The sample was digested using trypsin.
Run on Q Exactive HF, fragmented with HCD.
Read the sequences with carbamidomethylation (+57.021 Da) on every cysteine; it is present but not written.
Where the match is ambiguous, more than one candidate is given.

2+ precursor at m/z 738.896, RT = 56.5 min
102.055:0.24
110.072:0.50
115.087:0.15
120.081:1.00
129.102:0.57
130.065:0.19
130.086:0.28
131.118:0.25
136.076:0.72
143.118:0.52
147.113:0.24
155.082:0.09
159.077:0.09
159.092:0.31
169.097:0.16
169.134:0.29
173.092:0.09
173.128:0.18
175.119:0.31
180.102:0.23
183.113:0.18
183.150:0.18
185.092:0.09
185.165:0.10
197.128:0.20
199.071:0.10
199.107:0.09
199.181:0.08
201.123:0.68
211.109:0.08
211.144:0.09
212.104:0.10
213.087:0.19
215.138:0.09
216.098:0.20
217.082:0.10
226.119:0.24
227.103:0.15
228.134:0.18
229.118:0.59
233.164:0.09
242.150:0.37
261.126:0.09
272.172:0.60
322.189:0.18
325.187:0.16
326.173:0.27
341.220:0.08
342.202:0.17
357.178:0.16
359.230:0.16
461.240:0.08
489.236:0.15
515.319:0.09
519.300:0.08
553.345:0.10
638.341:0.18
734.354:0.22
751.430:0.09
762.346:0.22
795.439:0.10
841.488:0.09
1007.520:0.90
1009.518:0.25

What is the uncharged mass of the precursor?
1475.777 Da, calculated as (m/z − 1.00728) × 2.

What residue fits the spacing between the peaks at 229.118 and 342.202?
The spacing comes out at 113.084. That corresponds to leucine or isoleucine (L/I), residue mass 113.084.

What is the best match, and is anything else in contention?
LDLQPDLYCLVK (0.99)

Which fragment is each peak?
129.102  y1-H2O+
130.086  y1-NH3+
136.076  immonium Y
147.113  y1+
201.123  a2+
211.109  b2-H2O+
229.118  b2+
326.173  int PDL
342.202  b3+
357.178  int DLQ
489.236  int PDLY
519.300  y4+
762.346  int PDLYCL
1007.520  y8+

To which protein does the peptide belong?
Sacsin (SACS, Q9NZJ4), residues 2968 to 2979.